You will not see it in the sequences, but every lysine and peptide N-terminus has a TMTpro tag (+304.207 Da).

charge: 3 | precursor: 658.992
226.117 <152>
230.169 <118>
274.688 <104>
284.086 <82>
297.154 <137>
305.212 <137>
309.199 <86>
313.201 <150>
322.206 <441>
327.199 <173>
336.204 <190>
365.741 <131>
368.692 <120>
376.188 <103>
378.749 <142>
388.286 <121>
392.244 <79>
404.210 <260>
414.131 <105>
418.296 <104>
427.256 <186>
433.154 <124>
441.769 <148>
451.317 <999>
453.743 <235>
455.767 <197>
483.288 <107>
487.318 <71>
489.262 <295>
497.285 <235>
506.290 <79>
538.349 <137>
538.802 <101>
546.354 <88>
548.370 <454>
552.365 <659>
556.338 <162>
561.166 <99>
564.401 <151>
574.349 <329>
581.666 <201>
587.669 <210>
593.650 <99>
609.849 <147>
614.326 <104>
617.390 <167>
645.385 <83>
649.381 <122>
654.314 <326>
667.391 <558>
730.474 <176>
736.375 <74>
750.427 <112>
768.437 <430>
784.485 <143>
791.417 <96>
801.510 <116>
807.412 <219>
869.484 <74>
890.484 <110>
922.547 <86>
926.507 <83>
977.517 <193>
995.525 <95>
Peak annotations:
- 451.317: y1
- 552.365: y2
- 667.391: y3
- 768.437: y4
- 574.349: b3-H3PO4
- 654.314: b3-H2O
- 784.485: b5-H3PO4
- 305.212: tag ion
- 649.381: y3-H2O
- 750.427: y4-H2O
- 995.525: y7-H3PO4
- 926.507: y6
- 392.244: b1
- 869.484: y5
- 487.318: b2-H2O
Proposed peptide: SLS(+79.97)PLS(+79.97)GTTDTK (0.70); S(+79.97)LSPLS(+79.97)GTTDTK (0.10); none of these (0.20)
The doubt is over which residue is modified.
Observed mass: 1973.954 Da

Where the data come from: Experimental condition: fraction: 5. Peptides were produced with trypsin as the protease. Tandem mass spectra were obtained by HCD.